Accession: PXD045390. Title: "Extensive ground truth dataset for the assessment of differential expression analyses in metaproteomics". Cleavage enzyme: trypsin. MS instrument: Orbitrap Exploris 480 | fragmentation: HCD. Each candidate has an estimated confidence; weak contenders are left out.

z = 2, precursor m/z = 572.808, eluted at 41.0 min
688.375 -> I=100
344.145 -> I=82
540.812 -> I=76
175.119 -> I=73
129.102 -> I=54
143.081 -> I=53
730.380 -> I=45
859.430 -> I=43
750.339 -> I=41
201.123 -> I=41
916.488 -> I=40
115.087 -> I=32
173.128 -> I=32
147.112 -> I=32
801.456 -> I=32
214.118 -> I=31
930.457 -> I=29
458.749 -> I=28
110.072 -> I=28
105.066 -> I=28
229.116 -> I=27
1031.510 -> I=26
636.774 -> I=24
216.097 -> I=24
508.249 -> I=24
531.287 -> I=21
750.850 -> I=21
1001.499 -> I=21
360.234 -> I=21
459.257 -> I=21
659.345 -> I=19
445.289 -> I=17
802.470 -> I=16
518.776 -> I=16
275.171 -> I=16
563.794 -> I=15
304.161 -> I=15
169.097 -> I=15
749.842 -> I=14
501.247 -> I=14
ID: LDDLDGAAAKR
Match probability: 90%
Modifications: none
Calculated mass: 1143.5884 Da
Backbone bonds with an ion: 6 of 10
Measured neutral mass: 1143.601 Da
Assigned peaks:
688.375 -> I=100 <y7>
344.145 -> I=82 <b3>
540.812 -> I=76 <?>
175.119 -> I=73 <y1>
129.102 -> I=54 <?>
143.081 -> I=53 <?>
730.380 -> I=45 <?>
859.430 -> I=43 <?>
750.339 -> I=41 <?>
201.123 -> I=41 <a2>
916.488 -> I=40 <y9>
115.087 -> I=32 <?>
173.128 -> I=32 <?>
147.112 -> I=32 <?>
801.456 -> I=32 <y8>
214.118 -> I=31 <internal-AAA>
930.457 -> I=29 <?>
458.749 -> I=28 <y9++>
110.072 -> I=28 <?>
105.066 -> I=28 <?>
229.116 -> I=27 <b2>
1031.510 -> I=26 <y10>
636.774 -> I=24 <?>
216.097 -> I=24 <?>
508.249 -> I=24 <?>
531.287 -> I=21 <?>
750.850 -> I=21 <?>
1001.499 -> I=21 <?>
360.234 -> I=21 <?>
459.257 -> I=21 <?>
659.345 -> I=19 <?>
445.289 -> I=17 <y4>
802.470 -> I=16 <?>
518.776 -> I=16 <?>
275.171 -> I=16 <?>
563.794 -> I=15 <prec-H2O++>
304.161 -> I=15 <?>
169.097 -> I=15 <?>
749.842 -> I=14 <?>
501.247 -> I=14 <?>